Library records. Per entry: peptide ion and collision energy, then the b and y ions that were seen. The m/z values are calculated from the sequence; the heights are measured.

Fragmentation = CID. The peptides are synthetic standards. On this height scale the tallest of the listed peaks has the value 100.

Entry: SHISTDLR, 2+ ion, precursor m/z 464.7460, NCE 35
175.119  2 <y1>
225.098  73 <b2>
288.203  47 <y2>
338.182  54 <b3>
403.230  5 <y3>
421.230  14 <y7(2+)>
425.214  4 <b4>
504.278  7 <y4>
591.310  89 <y5>
641.289  34 <b6>
704.394  100 <y6>
754.373  2 <b7>

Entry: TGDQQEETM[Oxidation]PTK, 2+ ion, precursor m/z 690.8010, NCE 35
248.160  4 <y2>
274.103  10 <b3>
345.213  98 <y3>
402.162  18 <b4>
490.224  2 <y8(2+)>
492.249  33 <y4>
530.221  26 <b5>
554.253  19 <y9(2+)>
593.296  52 <y5>
611.766  23 <y10(2+)>
640.277  8 <y11(2+)>
659.263  94 <b6>
722.339  68 <y6>
788.306  20 <b7>
851.382  100 <y7>
889.353  12 <b8>
979.440  70 <y8>
1036.389  57 <b9>
1107.499  6 <y9>
1133.442  2 <b10>
1222.526  3 <y10>
1234.489  15 <b11>

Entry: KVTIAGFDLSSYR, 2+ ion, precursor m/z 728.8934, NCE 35
228.171  5 <b2>
285.684  1 <b6(2+)>
329.218  3 <b3>
338.182  3 <y2>
359.218  5 <b7(2+)>
370.682  4 <y6(2+)>
425.214  8 <y3>
442.302  9 <b4>
472.727  2 <y8(2+)>
512.246  11 <y4>
513.340  23 <b5>
560.306  1 <b11(2+)>
564.788  3 <y10(2+)>
570.361  8 <b6>
615.312  5 <y11(2+)>
625.330  44 <y5>
641.838  4 <b12(2+)>
664.846  10 <y12(2+)>
717.429  10 <b7>
740.357  20 <y6>
832.456  28 <b8>
887.426  17 <y7>
944.447  100 <y8>
945.540  54 <b9>
1015.484  87 <y9>
1032.572  3 <b10>
1119.604  1 <b11>
1128.568  28 <y10>
1229.616  69 <y11>
1282.668  3 <b12>
1328.684  20 <y12>

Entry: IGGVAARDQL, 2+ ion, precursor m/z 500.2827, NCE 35
171.113  6 <b2>
228.134  12 <b3>
260.160  3 <y2>
327.203  20 <b4>
337.185  2 <y6(2+)>
370.706  15 <b8(2+)>
375.187  3 <y3>
386.719  9 <y7(2+)>
398.240  12 <b5>
415.230  8 <y8(2+)>
434.735  58 <b9(2+)>
443.741  15 <y9(2+)>
469.277  12 <b6>
531.289  17 <y4>
602.326  42 <y5>
625.378  7 <b7>
673.363  100 <y6>
740.405  10 <b8>
772.431  8 <y7>
829.453  15 <y8>
868.464  8 <b9>
886.474  13 <y9>

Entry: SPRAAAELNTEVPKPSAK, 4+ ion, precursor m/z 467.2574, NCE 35
147.113  3 <y1>
171.100  4 <b3(2+)>
185.092  6 <b2>
201.621  5 <y4(2+)>
218.150  1 <y2>
242.137  8 <b5(2+)>
242.822  3 <y7(3+)>
265.668  1 <y5(2+)>
277.656  11 <b6(2+)>
285.836  1 <y8(3+)>
314.195  5 <y6(2+)>
319.519  3 <y9(3+)>
341.193  4 <b3>
342.177  40 <b7(2+)>
357.533  4 <y10(3+)>
363.729  8 <y7(2+)>
395.228  40 <y11(3+)>
398.719  50 <b8(2+)>
402.235  5 <y4>
412.230  6 <b4>
428.250  14 <y8(2+)>
438.242  11 <y12(3+)>
455.741  35 <b9(2+)>
461.921  3 <y13(3+)>
478.774  27 <y9(2+)>
483.267  14 <b5>
485.600  4 <y14(3+)>
488.932  3 <b14(3+)>
506.265  6 <b10(2+)>
509.279  3 <y15(3+)>
521.283  3 <b15(3+)>
530.330  6 <y5>
535.796  100 <y10(2+)>
550.293  6 <b16(3+)>
554.305  29 <b6>
561.313  12 <y16(3+)>
570.786  10 <b11(2+)>
573.972  6 <b17(3+)>
592.338  95 <y11(2+)>
593.664  26 <y17(3+)>
620.320  6 <b12(2+)>
627.382  14 <y6>
656.859  33 <y12(2+)>
683.347  41 <b7>
692.378  11 <y13(2+)>
726.451  3 <y7>
727.896  2 <y14(2+)>
732.894  2 <b14(2+)>
763.415  5 <y15(2+)>
796.431  3 <b8>

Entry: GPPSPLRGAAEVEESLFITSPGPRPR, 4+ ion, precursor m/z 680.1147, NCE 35
490.785  2 <y9(2+)>
564.320  5 <y10(2+)>
620.862  1 <y11(2+)>
728.899  2 <y13(2+)>
793.420  1 <y14(2+)>
793.764  5 <y22(3+)>
822.775  5 <y23(3+)>
842.954  2 <y15(2+)>
855.126  100 <y24(3+)>

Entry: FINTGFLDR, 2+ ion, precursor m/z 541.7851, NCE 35
175.119  2 <y1>
261.160  23 <b2>
290.146  4 <y2>
375.203  8 <b3>
403.230  22 <y3>
411.709  4 <y7(2+)>
468.251  2 <y8(2+)>
476.250  9 <b4>
533.272  35 <b5>
550.298  12 <y4>
607.320  27 <y5>
680.340  3 <b6>
708.367  21 <y6>
793.424  1 <b7>
822.410  100 <y7>
908.451  2 <b8>
935.495  2 <y8>

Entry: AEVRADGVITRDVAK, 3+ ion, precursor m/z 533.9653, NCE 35
201.087  1 <b2>
218.150  2 <y2>
317.218  13 <y3>
401.743  4 <y7(2+)>
456.257  1 <b4>
479.788  19 <y9(2+)>
527.294  1 <b5>
572.820  1 <y11(2+)>
584.825  3 <b11(2+)>
588.346  1 <y5>
642.321  100 <b6>
689.394  7 <y6>
691.873  26 <b13(2+)>
699.342  5 <b7>
700.404  5 <y13(2+)>
727.392  55 <b14(2+)>
798.410  8 <b8>
802.478  5 <y7>
911.495  1 <b9>

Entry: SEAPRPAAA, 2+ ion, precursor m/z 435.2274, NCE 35
161.092  4 <y2>
217.082  80 <b2>
243.145  2 <y5(2+)>
288.119  55 <b3>
291.672  4 <y6(2+)>
327.190  20 <y7(2+)>
329.182  10 <y4>
355.185  6 <b7(2+)>
385.172  2 <b4>
390.704  37 <b8(2+)>
391.711  32 <y8(2+)>
485.283  3 <y5>
541.273  9 <b5>
582.336  100 <y6>
653.373  95 <y7>
709.363  5 <b7>
780.400  6 <b8>

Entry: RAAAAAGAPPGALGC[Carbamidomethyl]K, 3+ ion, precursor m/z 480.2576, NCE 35
256.651  1 <b6(2+)>
285.161  6 <b7(2+)>
307.143  2 <y2>
320.680  24 <b8(2+)>
364.165  2 <y3>
369.206  5 <b9(2+)>
370.220  1 <b4>
400.210  100 <y8(2+)>
435.729  3 <y9(2+)>
441.257  1 <b5>
446.243  2 <b11(2+)>
464.239  1 <y10(2+)>
512.294  2 <b6>
535.277  1 <y12(2+)>
538.304  3 <b13(2+)>
569.315  17 <b7>
570.795  5 <y13(2+)>
605.308  1 <y6>
640.353  47 <b8>
641.832  14 <y15(2+)>
646.830  1 <b15(2+)>
702.360  8 <y7>
799.413  28 <y8>